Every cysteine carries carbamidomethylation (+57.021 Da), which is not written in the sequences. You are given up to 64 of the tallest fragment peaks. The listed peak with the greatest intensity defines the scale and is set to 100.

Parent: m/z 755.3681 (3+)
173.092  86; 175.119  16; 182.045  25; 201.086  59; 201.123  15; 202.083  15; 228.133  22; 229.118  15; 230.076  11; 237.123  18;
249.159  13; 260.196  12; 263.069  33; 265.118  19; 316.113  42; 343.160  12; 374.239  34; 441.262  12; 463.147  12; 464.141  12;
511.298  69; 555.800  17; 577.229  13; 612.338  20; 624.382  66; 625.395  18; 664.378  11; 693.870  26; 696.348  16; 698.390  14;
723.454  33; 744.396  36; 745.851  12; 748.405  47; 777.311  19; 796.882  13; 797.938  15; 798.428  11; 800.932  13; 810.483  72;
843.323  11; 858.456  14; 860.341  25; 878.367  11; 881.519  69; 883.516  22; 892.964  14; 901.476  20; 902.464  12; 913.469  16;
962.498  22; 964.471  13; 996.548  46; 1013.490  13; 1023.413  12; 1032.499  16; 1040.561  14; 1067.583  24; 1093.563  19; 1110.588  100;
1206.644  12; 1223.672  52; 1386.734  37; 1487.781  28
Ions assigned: y_2 +LK 260.196 | y_3 +N 374.239 | y_4 +H 511.298 | y_5 +L 624.382 | y_6 +V 723.454 | y_7 +S 810.483 | y_8 +A 881.519 | y_8^2 441.262 | y_9 +D 996.548 | y_10 +N 1110.588 | y_10^2 555.800 | y_11 +L 1223.672 | y_11^2 612.338 | y_12 +Y 1386.734 | y_12^2 693.870 | y_13 +T 1487.781 | y_13^2 744.396 | y_14^2 +L 800.932 | y_16^2 +SN 901.476 | y_18^2 +DM(ox) 1032.499 | b_2 +AE 201.086 | b_3 +D 316.113 | b_4 +M(ox) 463.147 | b_7 +SNL 777.311 | y_10-NH3 1093.563 | y_11-NH3 1206.644 | y_16-NH3^2 892.964 | b_8-H2O 860.341 | b_9-H2O 1023.413 | a_2 173.092 | SN internal 202.083 | NL internal 228.133 | ND internal 230.076 | TY-CO internal 237.123 | DM(ox) internal 263.069 | TY internal 265.118 | LND internal 343.160 | DM(ox)SN internal 464.141
Peptide candidates:
  AEDM(ox)SNLTYLNDASVLHNLK (very strong, 99%)
Mods: oxidation on M4 | Formula: C96H154N26O35S | Monoisotopic mass: 2263.0791 Da | Matched intensity: 74% | Precursor neutral mass: 2263.082 Da | Order not shown by the fragments: A1-E2, S5-N6, L19-K20

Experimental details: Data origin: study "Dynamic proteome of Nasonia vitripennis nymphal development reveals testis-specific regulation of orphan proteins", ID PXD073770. Sample species: Nasonia vitripennis. enzyme=trypsin. Data were collected on Q Exactive HF.